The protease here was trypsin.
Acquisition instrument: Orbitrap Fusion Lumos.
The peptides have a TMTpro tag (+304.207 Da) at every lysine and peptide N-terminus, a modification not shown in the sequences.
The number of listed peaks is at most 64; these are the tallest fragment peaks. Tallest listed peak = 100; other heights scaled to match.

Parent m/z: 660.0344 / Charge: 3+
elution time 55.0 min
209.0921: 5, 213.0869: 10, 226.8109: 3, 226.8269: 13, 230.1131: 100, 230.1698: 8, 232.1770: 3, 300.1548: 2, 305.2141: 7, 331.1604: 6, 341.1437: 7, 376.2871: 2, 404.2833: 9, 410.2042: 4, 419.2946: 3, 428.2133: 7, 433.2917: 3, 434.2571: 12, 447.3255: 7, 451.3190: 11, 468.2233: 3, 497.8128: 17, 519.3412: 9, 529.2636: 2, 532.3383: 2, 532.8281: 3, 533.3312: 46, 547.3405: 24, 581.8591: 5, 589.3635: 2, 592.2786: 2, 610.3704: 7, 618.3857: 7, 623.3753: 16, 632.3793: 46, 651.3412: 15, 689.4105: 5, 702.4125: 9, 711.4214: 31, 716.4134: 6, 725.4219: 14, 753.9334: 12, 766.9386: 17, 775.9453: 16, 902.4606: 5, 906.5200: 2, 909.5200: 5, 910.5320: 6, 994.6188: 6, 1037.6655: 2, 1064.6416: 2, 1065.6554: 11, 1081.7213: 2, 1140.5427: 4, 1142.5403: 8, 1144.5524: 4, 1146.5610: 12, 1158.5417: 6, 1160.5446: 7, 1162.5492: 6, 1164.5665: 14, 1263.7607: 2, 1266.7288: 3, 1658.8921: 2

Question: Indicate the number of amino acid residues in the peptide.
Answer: Length: 12 residues.

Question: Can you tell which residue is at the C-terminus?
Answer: Asparagine, i.e. N.

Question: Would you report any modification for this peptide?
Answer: No, nothing to report.

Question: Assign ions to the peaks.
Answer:
- 230.1131: y2 +PN
- 331.1604: y3 +T
- 428.2133: y4 +P
- 529.2636: y5 +T
- 433.2917: b2²⁺ +KQ
- 994.6188: b3 +E
- 497.8128: b3²⁺
- 1065.6554: b4 +A
- 533.3312: b4²⁺
- 581.8591: b5²⁺ +P
- 1263.7607: b6 +T
- 632.3793: b6²⁺
- 725.4219: b7²⁺ +W
- 775.9453: b8²⁺ +T
- 213.0869: y2-NH3
- 410.2042: y4-H2O
- 623.3753: b6-H2O²⁺
- 716.4134: b7-H2O²⁺
- 766.9386: b8-H2O²⁺
- 1037.6655: a4
- 300.1548: int. TPT
- 305.2141: intact tag

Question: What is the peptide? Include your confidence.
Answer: KQEAPTWTPTPN 99%

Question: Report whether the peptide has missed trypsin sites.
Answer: It contains 1, located after K1.